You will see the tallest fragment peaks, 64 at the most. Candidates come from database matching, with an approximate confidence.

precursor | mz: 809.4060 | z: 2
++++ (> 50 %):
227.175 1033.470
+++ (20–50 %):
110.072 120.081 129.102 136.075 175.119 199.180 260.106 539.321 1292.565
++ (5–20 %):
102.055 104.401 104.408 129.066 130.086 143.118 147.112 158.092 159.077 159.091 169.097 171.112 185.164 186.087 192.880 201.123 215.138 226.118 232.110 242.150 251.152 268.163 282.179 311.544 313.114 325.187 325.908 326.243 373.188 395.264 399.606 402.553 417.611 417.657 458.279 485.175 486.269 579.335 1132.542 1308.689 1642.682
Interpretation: IIVC[Carbamidomethyl]VPC[Carbamidomethyl]GSTQVER
ID confidence: 0.90
Mods: carbamidomethylation on C4 and carbamidomethylation on C7; Molecular formula: C67H116N20O22S2; Cleavages seen: 5 of 13; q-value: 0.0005; Precursor neutral mass: 1616.797 Da; Residues whose order the peaks leave open: P6-E13
Annotation: 175.119 is y1, 1033.470 is y9, 1132.542 is y10, 1292.565 is y11, 227.175 is b2, 326.243 is b3, 486.269 is b4, 158.092 is y1-NH3, 199.180 is a2, 458.279 is a4, 373.188 is int. IVC[Carbamidomethyl], 102.055 is imm E

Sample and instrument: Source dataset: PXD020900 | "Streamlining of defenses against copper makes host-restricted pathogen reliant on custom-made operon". This sample is of Bordetella bronchiseptica origin. Experimental condition: material: cells; medium: Stainer-Scholte medium. The sample was digested using trypsin. Spectrometer: Q Exactive.